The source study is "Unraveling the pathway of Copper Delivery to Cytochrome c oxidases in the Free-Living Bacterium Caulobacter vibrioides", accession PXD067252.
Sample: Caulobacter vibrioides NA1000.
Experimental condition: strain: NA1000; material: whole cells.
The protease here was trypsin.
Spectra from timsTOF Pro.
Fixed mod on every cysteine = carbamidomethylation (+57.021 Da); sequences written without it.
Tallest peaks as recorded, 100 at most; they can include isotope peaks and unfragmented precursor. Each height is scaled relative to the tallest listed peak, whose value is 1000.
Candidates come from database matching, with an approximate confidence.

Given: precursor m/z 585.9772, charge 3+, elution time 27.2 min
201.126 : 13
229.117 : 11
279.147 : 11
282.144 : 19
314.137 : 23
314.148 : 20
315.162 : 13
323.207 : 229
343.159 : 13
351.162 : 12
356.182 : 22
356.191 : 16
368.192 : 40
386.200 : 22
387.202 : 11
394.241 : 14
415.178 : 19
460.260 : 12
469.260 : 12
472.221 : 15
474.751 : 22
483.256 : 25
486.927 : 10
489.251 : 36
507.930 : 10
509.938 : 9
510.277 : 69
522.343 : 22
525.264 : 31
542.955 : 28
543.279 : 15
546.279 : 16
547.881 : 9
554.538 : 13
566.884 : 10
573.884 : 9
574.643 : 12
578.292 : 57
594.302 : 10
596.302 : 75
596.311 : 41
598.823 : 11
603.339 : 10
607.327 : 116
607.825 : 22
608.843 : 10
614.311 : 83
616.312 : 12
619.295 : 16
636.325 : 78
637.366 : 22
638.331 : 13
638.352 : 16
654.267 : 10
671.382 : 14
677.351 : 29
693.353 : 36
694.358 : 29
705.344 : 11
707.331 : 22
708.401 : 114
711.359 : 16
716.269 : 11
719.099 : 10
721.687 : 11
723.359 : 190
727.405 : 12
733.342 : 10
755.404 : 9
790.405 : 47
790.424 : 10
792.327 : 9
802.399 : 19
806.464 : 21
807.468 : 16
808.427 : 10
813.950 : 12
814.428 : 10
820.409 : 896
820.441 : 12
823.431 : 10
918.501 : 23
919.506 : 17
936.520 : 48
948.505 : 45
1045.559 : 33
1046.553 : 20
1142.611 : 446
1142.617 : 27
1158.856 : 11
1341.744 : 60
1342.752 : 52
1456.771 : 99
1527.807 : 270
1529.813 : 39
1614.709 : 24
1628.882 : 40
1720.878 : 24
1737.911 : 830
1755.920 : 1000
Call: EVADKAPPKPSFWQR (secure)
Modifications: none | Mass error: -0.4 ppm | Explained intensity: 68% | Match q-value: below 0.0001 | Organism: Caulobacter vibrioides | Neutral mass: 1754.910 Da
What each peak is: 201.126 a(2), 229.117 b(2), 282.144 b(3)-H2O, 323.207 int(PPK), 356.191 b(7)^2+, 415.178 b(4), 472.221 y(3)-NH3, 474.751 y(7)^2+, 489.251 y(3), 509.938 y(13)^3+, 525.264 b(5)-H2O, 543.279 b(5), 596.302 b(6)-H2O, 598.823 y(10)-NH3^2+, 607.327 y(10)^2+, 607.825 y(10)^2+ 13C, 614.311 b(6), 619.295 y(4)-NH3, 636.325 y(4), 671.382 y(11)^2+, 693.353 b(7)-H2O, 694.358 b(7)-H2O 13C, 705.344 y(5)-H2O, 711.359 b(7), 723.359 y(5), 755.404 y(13)-H2O^2+, 790.405 b(8)-H2O, 802.399 y(6)-H2O, 808.427 b(8), 813.950 y(14)^2+, 820.409 y(6), 918.501 b(9)-H2O, 919.506 b(9)-H2O 13C, 936.520 b(9), 948.505 y(7), 1045.559 y(8), 1046.553 y(8) 13C, 1142.611 y(9), 1341.744 y(11), 1342.752 y(11) 13C, 1456.771 y(12), 1527.807 y(13), 1755.920 precursor